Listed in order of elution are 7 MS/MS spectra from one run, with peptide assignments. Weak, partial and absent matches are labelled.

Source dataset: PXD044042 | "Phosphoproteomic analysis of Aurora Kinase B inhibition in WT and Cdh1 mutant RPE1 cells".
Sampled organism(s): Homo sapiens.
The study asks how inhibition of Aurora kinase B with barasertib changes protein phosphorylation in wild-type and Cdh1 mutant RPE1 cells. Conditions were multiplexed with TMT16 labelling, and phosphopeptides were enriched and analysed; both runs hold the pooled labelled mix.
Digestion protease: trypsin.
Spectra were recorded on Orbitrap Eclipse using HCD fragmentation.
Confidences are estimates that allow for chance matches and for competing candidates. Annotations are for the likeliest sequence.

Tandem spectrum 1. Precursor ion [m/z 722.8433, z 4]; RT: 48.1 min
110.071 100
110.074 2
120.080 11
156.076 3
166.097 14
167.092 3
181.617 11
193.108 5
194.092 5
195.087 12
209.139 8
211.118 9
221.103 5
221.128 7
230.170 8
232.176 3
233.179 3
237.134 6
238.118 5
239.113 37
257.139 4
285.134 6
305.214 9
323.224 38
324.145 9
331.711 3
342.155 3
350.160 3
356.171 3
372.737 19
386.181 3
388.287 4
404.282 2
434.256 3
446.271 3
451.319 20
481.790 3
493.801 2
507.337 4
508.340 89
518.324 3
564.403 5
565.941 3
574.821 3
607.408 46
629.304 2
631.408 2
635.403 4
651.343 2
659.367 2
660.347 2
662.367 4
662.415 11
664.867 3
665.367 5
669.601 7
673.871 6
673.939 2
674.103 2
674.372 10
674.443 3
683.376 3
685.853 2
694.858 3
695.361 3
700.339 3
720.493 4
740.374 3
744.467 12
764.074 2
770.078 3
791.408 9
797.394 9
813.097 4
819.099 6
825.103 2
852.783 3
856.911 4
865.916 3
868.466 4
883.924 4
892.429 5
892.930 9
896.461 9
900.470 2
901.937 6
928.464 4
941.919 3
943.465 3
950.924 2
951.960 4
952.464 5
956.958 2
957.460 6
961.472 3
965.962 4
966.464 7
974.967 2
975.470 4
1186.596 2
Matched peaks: H immonium 110.071 | F immonium 120.080 | intact tag 305.214 | int. AFH 356.171 | y4++ 372.737 | y5++ 446.271 | y1 451.319 | y6++ 481.790 | y2 508.340 | y8++ 574.821 | y3 607.408 | b10-H3PO4++ 651.343 | b11-H3PO4++ 694.858 | b11-H3PO4++ isotope 695.361 | y4 744.467
Likeliest peptide: [+304.2071]-HTFSGVAS[+79.9663]VESSS[+79.9663]GEAFHVGK[+304.2071], 15%; [+304.2071]-HTFS[+79.9663]GVASVESSS[+79.9663]GEAFHVGK[+304.2071], 10%; [+304.2071]-HTFSGVAS[+79.9663]VESS[+79.9663]SGEAFHVGK[+304.2071], 10%; [+304.2071]-HTFS[+79.9663]GVASVESS[+79.9663]SGEAFHVGK[+304.2071], 10%
Positional isomers that this scan does not fully resolve.

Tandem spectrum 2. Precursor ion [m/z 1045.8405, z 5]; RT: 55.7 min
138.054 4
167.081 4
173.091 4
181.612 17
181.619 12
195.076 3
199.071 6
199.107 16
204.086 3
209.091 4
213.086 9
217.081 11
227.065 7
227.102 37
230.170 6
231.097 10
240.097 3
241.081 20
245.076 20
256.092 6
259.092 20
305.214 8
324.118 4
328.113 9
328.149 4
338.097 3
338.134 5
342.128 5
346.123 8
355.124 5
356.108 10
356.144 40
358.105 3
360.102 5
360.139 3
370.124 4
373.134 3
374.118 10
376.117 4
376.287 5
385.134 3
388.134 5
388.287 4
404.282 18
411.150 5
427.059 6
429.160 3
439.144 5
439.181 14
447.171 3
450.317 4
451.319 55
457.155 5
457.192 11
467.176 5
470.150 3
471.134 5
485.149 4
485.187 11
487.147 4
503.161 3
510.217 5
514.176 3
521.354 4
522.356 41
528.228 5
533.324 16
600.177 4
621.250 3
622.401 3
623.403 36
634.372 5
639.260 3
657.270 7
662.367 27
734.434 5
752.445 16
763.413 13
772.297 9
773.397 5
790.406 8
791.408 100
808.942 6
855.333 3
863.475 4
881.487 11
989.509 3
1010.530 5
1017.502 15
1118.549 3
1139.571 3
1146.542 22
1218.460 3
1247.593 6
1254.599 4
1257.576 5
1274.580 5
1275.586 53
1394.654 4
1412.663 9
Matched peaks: int. TA 173.091 | int. DT-H2O 199.071 | int. EP-CO 199.107 | int. EP-H2O 209.091 | int. ET-H2O 213.086 | int. DT 217.081 | int. ED-H2O 227.065 | int. EP 227.102 | int. ET 231.097 | int. EE-H2O 241.081 | int. ED 245.076 | int. EE 259.092 | intact tag 305.214 | int. EDT-H2O 328.113 | int. EEP-H2O 338.134 | int. EET-H2O 342.128 | int. EDT 346.123 | int. EQD-H2O 355.124 | int. EDE-H2O 356.108 | int. EEP 356.144 | int. EMD-H2O 358.105 | int. DED 360.102 | int. EET 360.139 | int. EEE-H2O 370.124 | int. EQD 373.134 | int. EDE 374.118 | int. EMD 376.117 | a1 376.287 | int. EEE 388.134 | b1 404.282 | int. EDTT 447.171 | y1 451.319 | int. PEET 457.192 | int. EEEP 485.187 | int. EDEE 503.161 | y2 522.356 | int. PEETA 528.228 | b2 533.324 | y3 623.403 | a3 634.372 | int. PEETAE 657.270 | b3 662.367 | y4-H2O 734.434 | y4 752.445 | a4 763.413 | b4-H2O 773.397 | b4 791.408 | y5-H2O 863.475 | y5 881.487 | a6 989.509 | y6 1010.530 | b6 1017.502 | a7 1118.549 | y7 1139.571 | b7 1146.542 | a8 1247.593 | y8 1254.599 | b8-H2O 1257.576 | b8 1275.586 | y10-H2O 1394.654 | y10 1412.663
Likeliest peptide: [+304.2071]-VEEEPEEEPEETAEDTTEDTEQDEDEEMDVGTDEEEETAK[+304.2071], 90%
PTMs: a TMTpro tag on the N-terminus and a TMTpro tag on K40; Precursor mass error: -1.0 ppm

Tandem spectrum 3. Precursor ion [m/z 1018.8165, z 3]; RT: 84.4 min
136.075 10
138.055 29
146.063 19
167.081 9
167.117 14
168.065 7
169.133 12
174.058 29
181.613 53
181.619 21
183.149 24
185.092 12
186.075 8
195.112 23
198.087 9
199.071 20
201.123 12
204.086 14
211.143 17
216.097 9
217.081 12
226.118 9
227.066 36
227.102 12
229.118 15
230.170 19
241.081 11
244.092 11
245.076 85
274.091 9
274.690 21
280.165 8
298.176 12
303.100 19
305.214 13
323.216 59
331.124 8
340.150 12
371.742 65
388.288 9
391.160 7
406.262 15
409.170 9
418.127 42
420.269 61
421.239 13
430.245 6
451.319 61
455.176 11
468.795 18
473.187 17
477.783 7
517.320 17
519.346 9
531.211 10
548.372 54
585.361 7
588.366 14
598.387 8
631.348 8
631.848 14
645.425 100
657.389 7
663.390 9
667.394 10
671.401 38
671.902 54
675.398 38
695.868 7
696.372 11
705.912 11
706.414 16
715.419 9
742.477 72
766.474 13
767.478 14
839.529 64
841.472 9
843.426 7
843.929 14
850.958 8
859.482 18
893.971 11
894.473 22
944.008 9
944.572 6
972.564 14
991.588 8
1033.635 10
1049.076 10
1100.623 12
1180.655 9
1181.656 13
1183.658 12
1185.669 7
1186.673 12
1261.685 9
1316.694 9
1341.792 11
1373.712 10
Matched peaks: a1 146.063 | b1 174.058 | b2 303.100 | intact tag 305.214 | b3 418.127 | y1 451.319 | b4 531.211 | y2 598.387 | y9++ 671.401 | y9++ isotope 671.902 | y10-H3PO4++ 705.912 | y10-H3PO4++ isotope 706.414 | y4 766.474 | y14-H3PO4++ 893.971 | y14-H3PO4++ isotope 894.473 | y6 991.588 | y9 1341.792
Likeliest peptide: [+42.0106]-MEDLDQSPLVSSSDS[+79.9663]PPRPQPAFK[+304.2071], 85%
PTMs: acetylation on the N-terminus, phosphorylation on S15 and a TMTpro tag on K24; Precursor mass error: -3.3 ppm

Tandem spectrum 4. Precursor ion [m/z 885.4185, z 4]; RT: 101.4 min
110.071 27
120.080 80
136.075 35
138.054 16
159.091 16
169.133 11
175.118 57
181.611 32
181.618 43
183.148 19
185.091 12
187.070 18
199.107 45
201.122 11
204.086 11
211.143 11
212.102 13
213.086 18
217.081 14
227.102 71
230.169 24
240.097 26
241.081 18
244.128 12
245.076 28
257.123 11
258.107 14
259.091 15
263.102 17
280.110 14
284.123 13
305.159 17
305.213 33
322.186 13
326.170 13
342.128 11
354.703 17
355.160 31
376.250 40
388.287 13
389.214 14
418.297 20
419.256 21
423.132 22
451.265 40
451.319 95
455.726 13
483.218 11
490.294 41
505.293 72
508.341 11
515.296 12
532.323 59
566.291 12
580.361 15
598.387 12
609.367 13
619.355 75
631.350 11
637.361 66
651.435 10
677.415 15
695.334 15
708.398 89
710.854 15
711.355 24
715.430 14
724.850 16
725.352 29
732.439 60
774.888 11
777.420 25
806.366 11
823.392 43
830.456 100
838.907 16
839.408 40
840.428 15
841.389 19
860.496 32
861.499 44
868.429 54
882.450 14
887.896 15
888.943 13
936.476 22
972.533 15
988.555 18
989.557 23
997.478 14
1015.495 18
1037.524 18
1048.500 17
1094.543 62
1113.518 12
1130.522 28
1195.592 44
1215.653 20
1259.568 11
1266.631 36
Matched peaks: none made
Likeliest peptide: none found

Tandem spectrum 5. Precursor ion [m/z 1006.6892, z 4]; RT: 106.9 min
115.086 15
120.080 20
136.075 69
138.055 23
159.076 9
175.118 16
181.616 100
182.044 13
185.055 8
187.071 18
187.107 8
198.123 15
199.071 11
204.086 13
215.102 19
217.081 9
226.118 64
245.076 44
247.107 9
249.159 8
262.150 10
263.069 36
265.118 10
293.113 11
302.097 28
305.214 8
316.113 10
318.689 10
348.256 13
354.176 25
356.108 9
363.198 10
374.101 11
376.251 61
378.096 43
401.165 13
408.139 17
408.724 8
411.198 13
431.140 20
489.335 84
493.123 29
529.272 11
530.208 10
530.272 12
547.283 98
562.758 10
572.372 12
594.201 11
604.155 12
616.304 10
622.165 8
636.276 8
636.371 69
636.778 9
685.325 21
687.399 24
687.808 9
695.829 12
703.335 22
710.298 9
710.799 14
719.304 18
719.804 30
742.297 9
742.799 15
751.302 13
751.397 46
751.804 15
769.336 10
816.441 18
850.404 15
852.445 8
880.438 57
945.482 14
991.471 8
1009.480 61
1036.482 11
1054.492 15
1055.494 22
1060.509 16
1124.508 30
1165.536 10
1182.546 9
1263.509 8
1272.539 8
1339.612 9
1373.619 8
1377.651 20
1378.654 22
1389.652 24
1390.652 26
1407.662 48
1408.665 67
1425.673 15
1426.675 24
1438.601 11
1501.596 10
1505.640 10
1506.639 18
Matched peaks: F immonium 120.080 | Y immonium 136.075 | y1 175.118 | y2 262.150 | int. DAD 302.097 | intact tag 305.214 | int. ADE 316.113 | a1 348.256 | int. PQQ 354.176 | y3 363.198 | b1 376.251 | int. DM[+15.9949]D 378.096 | int. VDAD 401.165 | int. DEY 408.139 | int. PQQG 411.198 | int. DADE 431.140 | b2 489.335 | int. DM[+15.9949]DD 493.123 | y5-H2O 529.272 | y5 547.283 | b3-CH4SO 572.372 | y6-H3PO4 616.304 | b3 636.371 | b4-CH4SO 687.399 | y7-H3PO4 703.335 | b4 751.397 | b5-CH4SO 816.441 | y8-H3PO4 850.404 | a5 852.445 | b5 880.438 | b6-CH4SO 945.482 | b6-H2O 991.471 | b6 1009.480 | y10-H3PO4 1054.492 | b7-CH4SO 1060.509 | b7 1124.508 | y11-H3PO4 1182.546 | y11-NH3 1263.509 | y13-H3PO4 1407.662 | y13-H3PO4 isotope 1408.665 | b10 1501.596 | y13 1505.640 | y13 isotope 1506.639
Likeliest peptide: [+304.2071]-ALM[+15.9949]DEEDM[+15.9949]DDVVDADEYLIPQQGFFSS[+79.9663]PSTSR, 95%
PTMs: a TMTpro tag on the N-terminus, oxidation on M3, oxidation on M8 and phosphorylation on S27; Precursor mass error: -0.3 ppm

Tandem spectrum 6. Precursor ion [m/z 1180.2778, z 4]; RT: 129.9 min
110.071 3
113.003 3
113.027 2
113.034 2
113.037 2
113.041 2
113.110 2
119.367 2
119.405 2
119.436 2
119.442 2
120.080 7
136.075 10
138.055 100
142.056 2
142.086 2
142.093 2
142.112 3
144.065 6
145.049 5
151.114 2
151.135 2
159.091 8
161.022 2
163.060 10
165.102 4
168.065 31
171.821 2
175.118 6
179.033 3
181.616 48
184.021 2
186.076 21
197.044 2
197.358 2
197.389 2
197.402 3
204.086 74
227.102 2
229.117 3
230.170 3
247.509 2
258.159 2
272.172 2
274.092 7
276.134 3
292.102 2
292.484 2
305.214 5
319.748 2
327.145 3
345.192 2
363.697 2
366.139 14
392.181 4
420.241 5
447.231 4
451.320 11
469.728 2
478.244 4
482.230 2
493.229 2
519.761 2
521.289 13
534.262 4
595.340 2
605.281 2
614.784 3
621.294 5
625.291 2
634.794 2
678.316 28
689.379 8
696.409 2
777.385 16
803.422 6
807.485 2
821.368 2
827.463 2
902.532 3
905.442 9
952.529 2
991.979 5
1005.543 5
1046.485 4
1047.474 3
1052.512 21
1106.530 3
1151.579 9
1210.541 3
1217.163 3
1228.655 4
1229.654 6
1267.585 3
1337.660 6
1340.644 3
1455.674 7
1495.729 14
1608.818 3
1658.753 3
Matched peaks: none made
Likeliest peptide: no confident match

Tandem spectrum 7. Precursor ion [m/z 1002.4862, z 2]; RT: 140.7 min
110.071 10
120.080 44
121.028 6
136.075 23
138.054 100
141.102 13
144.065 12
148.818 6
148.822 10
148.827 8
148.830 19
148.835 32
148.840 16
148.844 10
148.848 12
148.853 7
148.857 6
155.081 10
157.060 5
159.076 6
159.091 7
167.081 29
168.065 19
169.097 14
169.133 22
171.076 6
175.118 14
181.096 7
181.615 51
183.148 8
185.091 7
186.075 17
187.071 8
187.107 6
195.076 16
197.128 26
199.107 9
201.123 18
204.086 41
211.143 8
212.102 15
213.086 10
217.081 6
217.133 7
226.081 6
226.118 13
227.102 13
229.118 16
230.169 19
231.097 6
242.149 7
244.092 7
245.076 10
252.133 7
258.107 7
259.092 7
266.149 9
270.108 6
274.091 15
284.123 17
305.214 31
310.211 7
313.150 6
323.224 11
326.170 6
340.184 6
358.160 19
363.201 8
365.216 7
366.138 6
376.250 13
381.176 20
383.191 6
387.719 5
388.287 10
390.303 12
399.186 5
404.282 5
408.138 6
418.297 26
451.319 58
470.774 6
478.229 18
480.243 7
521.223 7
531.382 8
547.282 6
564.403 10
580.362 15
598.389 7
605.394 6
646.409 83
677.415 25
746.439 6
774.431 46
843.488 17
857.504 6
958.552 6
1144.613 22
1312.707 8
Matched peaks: none made
Likeliest peptide: not identified